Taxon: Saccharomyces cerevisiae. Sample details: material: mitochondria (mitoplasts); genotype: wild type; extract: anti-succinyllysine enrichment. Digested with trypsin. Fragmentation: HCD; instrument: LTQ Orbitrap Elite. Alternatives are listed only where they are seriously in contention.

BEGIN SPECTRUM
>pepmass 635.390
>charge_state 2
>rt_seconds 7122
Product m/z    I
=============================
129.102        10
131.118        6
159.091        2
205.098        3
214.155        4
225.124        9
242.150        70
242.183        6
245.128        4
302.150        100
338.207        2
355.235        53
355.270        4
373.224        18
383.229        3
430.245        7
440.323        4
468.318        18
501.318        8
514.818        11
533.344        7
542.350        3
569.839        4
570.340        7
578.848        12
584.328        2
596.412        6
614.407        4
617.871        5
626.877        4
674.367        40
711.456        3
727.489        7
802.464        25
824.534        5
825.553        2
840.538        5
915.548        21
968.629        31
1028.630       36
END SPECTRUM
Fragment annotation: 159.091 (imm W) | 205.098 (y1) | 214.155 (a2) | 225.124 (b2-NH3) | 242.150 (b2) | 245.128 (int(PF)) | 302.150 (y2) | 338.207 (b3-NH3) | 355.235 (b3) | 355.270 (int(LLK)) | 373.224 (int(KPF)) | 430.245 (y3) | 440.323 (a4) | 468.318 (b4) | 501.318 (int(KPFK)) | 514.818 (y8²⁺) | 533.344 (b9²⁺) | 570.340 (y9-NH3²⁺) | 578.848 (y9²⁺) | 596.412 (b5) | 626.877 (parent-NH3²⁺) | 674.367 (y5) | 802.464 (y6) | 840.538 (b7) | 915.548 (y7) | 968.629 (b8) | 1028.630 (y8)
Rank 1: LQLLKPFKPW
Confidence in the match: 99%
Chemical formula: C65H100N14O12
Calculated monoisotopic mass: 1268.7645 Da
Intensity explained: 89%
Backbone bonds with an ion: 8 of 9
From protein: Aconitate hydratase, mitochondrial (ACO1, P19414)
Position in protein: 562-571
Taxon: Saccharomyces cerevisiae
Specificity: one end was not made by the enzyme
Residues the ladder does not order: P6-F7